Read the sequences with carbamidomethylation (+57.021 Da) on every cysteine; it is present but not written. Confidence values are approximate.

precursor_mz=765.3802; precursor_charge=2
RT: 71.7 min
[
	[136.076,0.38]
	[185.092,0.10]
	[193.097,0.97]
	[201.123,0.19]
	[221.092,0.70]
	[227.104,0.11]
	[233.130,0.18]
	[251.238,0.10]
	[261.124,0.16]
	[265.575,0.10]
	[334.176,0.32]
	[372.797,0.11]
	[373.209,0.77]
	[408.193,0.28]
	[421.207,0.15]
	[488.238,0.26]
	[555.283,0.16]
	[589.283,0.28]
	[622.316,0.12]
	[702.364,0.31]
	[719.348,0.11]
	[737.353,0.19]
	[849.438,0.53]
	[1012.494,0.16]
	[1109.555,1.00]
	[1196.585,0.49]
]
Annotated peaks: {"y3 +PEK": 373.209, "y4 +D": 488.238, "y5 +T": 589.283, "y6 +I": 702.364, "y7 +F": 849.438, "y8 +Y": 1012.494, "y9 +P": 1109.555, "y9^2+": 555.283, "y10 +S": 1196.585, "b2 +GY": 221.092, "b3 +L": 334.176, "b4 +S": 421.207, "a2": 193.097, "internal-SP": 185.092, "internal-LS": 201.123, "internal-PE": 227.104, "internal-PY-CO": 233.130, "internal-PY": 261.124, "internal-PYF": 408.193, "internal-PYFITD": 737.353, "Imm-Y": 136.076}
Call: GYLSPYFITDPEK (very high, 99%)
Monoisotopic mass: 1528.7450 Da
Backbone bonds with an ion: 9 of 12
Protein: Chaperonin GroEL (groEL, A0A1R1JRB9)
Order taken from the database: G1-Y2, P11-K13

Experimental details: The study covers Pseudomonas aeruginosa and Achromobacter xylosoxidans. The study examines how interaction with Achromobacter xylosoxidans reduces the virulence of Pseudomonas aeruginosa, using label-free proteomics. Proteins were run briefly into SDS-PAGE, excised as a single band, trypsin-digested, and the peptides analysed label-free by LC-MS/MS on a Q Exactive HF. The proteins were cleaved with trypsin. Note that the instrument was Q Exactive HF.